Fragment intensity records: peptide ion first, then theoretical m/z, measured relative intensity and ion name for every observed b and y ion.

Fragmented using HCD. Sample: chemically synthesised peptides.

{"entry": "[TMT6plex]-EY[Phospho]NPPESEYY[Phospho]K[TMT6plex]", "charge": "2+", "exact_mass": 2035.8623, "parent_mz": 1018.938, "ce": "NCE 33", "mass": [359.213, 376.276, 602.242, 619.305, 661.299, 716.285, 782.369, 813.338, 998.443, 1039.433, 1224.539, 1255.508, 1321.591, 1435.634, 1661.601], "I": [0.25, 0.24, 0.19, 0.10, 0.13, 1.00, 0.18, 0.16, 0.24, 0.18, 0.16, 0.06, 0.62, 0.05, 0.05], "label": ["b1", "y1", "b2", "y2", "y8++", "b3", "y3", "b4", "y5", "b6", "y7", "b8", "y8", "y9", "b10"]}

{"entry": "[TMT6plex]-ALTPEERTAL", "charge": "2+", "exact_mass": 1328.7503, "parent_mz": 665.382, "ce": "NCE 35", "mass": [132.102, 203.139, 301.207, 414.291, 460.288, 513.793, 515.339, 564.317, 589.330, 599.835, 741.434, 815.426, 870.477, 916.473, 1029.557], "I": [0.04, 0.12, 0.74, 0.59, 0.34, 0.49, 1.00, 0.17, 0.93, 0.13, 0.77, 0.53, 0.26, 0.33, 0.35], "label": ["y1", "y2", "b1", "b2", "y4", "b7++", "b3", "b8++", "y5", "b9++", "b5", "y7", "b6", "y8", "y9"]}

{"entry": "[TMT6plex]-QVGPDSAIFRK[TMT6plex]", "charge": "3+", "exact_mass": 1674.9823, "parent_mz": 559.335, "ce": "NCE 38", "mass": [120.081, 266.692, 340.226, 358.229, 376.276, 396.768, 432.287, 457.297, 475.803, 514.319, 532.377, 533.316, 581.843, 610.353, 650.864, 659.888, 726.398, 813.430, 884.468, 950.598, 997.552, 1144.620, 1162.678, 1219.700, 1318.768], "I": [0.05, 0.01, 0.02, 0.38, 0.31, 0.02, 0.02, 0.19, 1.00, 0.17, 0.01, 0.01, 0.05, 0.24, 0.07, 0.60, 0.32, 0.07, 0.15, 0.03, 0.05, 0.01, 0.04, 0.05, 0.03], "label": ["imm. F", "y2++", "y3++", "b1", "y1", "y4++", "y5++", "b2", "y6++", "b3", "y2", "y7++", "y8++", "y9++", "b10++", "y10++", "b5", "b6", "b7", "y6", "b8", "b9", "y8", "y9", "y10"]}

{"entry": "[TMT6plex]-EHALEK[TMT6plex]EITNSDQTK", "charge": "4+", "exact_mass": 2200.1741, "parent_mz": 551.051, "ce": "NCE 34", "mass": [147.113, 248.160, 248.639, 284.158, 340.700, 359.213, 376.219, 389.569, 405.221, 432.583, 470.278, 491.246, 496.272, 503.961, 545.631, 567.309, 578.278, 583.850, 609.328, 648.372, 680.393, 692.321, 696.880, 704.914, 761.402, 793.369, 809.435, 812.459, 817.944, 906.453], "I": [0.12, 0.08, 0.48, 0.52, 0.24, 0.12, 0.08, 0.48, 0.20, 1.00, 0.12, 0.08, 0.56, 0.04, 0.04, 0.36, 0.12, 0.16, 0.08, 0.28, 0.04, 0.20, 0.16, 0.12, 0.24, 0.36, 0.04, 0.04, 0.16, 0.04], "label": ["y1", "y2", "b2++", "b3++", "b4++", "b1", "y3", "b6+++", "b5++", "b7+++", "b8+++", "y4", "b2", "b9+++", "y12+++", "b3", "y5", "b6++", "b12+++", "b7++", "b4", "y6", "y10++", "b8++", "y11++", "y7", "b5", "b10++", "y12++", "y8"]}

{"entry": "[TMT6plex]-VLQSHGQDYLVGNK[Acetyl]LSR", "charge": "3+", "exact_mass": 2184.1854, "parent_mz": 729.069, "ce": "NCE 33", "mass": [175.119, 262.151, 329.239, 375.235, 397.740, 426.250, 442.323, 490.280, 545.341, 547.793, 570.381, 629.325, 657.413, 659.383, 685.867, 716.405, 735.401, 815.473, 928.557, 1006.044, 1091.621, 1206.648, 1334.706, 1391.728], "I": [0.27, 0.04, 0.06, 0.05, 0.12, 0.20, 0.05, 0.25, 0.13, 1.00, 0.15, 0.70, 0.23, 0.05, 0.44, 0.45, 0.12, 0.42, 0.18, 0.08, 0.12, 0.10, 0.04, 0.07], "label": ["y1", "y2", "b1", "y3", "b5++", "b6++", "b2", "b7++", "y4", "b8++", "b3", "b9++", "b4", "y5", "b10++", "y6", "b11++", "y7", "y8", "b16++", "y9", "y10", "y11", "y12"]}

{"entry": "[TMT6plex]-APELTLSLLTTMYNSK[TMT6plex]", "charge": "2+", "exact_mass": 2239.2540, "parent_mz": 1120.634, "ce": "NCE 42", "mass": [301.207, 376.276, 398.260, 463.308, 527.303, 577.351, 640.387, 740.414, 741.434, 854.518, 871.455, 941.551, 972.502, 1054.635, 1073.550, 1167.719, 1186.634, 1268.766, 1386.750], "I": [1.00, 0.42, 0.10, 0.39, 0.64, 0.28, 0.36, 0.29, 0.37, 0.18, 0.13, 0.26, 0.14, 0.12, 0.15, 0.08, 0.07, 0.03, 0.04], "label": ["b1", "y1", "b2", "y2", "b3", "y3", "b4", "y4", "b5", "b6", "y5", "b7", "y6", "b8", "y7", "b9", "y8", "b10", "y10"]}

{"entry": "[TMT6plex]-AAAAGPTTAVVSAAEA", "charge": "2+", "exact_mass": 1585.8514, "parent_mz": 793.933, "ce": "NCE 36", "mass": [219.098, 290.135, 301.207, 372.244, 443.282, 514.319, 571.340, 769.441, 870.488, 941.525, 1040.594, 1139.662], "I": [0.10, 0.10, 0.10, 0.15, 0.30, 0.55, 0.85, 0.25, 0.25, 1.00, 0.50, 0.15], "label": ["y2", "y3", "b1", "b2", "b3", "b4", "b5", "b7", "b8", "b9", "b10", "b11"]}

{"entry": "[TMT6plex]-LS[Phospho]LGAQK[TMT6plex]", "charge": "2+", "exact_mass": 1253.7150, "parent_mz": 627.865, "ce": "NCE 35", "mass": [343.254, 376.276, 504.334, 510.253, 575.371, 632.393, 680.358, 745.477, 751.395, 879.454, 912.475], "I": [1.00, 0.71, 0.39, 0.15, 0.26, 0.92, 0.09, 0.66, 0.08, 0.08, 0.07], "label": ["b1", "y1", "y2", "b2", "y3", "y4", "b4", "y5", "b5", "b6", "y6"]}

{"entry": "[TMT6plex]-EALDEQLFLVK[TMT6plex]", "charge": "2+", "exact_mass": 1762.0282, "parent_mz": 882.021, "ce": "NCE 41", "mass": [359.213, 376.276, 430.250, 475.344, 543.334, 588.428, 658.361, 735.497, 787.404, 848.581, 915.462, 976.639, 1028.546, 1105.682, 1175.615, 1220.709, 1288.699, 1333.793, 1387.767, 1404.830], "I": [0.97, 1.00, 0.75, 0.46, 0.32, 0.26, 0.86, 0.20, 0.36, 0.08, 0.59, 0.03, 0.32, 0.04, 0.19, 0.03, 0.06, 0.01, 0.02, 0.01], "label": ["b1", "y1", "b2", "y2", "b3", "y3", "b4", "y4", "b5", "y5", "b6", "y6", "b7", "y7", "b8", "y8", "b9", "y9", "b10", "y10"]}

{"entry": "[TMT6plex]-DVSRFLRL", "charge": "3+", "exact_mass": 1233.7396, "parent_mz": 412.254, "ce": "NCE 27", "mass": [132.102, 274.681, 288.203, 344.203, 345.197, 401.287, 417.737, 444.266, 445.782, 474.279, 531.298, 548.355], "I": [0.06, 0.03, 0.10, 0.35, 1.00, 0.19, 0.10, 0.32, 0.77, 0.16, 0.13, 0.35], "label": ["y1", "y4++", "y2", "b4++", "b1", "y3", "b5++", "b2", "y7++", "b6++", "b3", "y4"]}

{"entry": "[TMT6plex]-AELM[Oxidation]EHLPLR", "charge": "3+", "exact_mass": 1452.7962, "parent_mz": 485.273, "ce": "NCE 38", "mass": [175.119, 193.132, 288.203, 301.207, 318.203, 382.724, 385.256, 430.250, 456.242, 478.739, 498.340, 535.281, 543.334, 635.399, 690.369, 764.441, 819.412], "I": [0.35, 0.01, 0.03, 0.06, 0.16, 0.01, 1.00, 0.38, 0.03, 0.16, 0.51, 0.02, 0.39, 0.20, 0.08, 0.08, 0.12], "label": ["y1", "y3++", "y2", "b1", "y5++", "y6++", "y3", "b2", "y7++", "b6++", "y4", "b7++", "b3", "y5", "b4", "y6", "b5"]}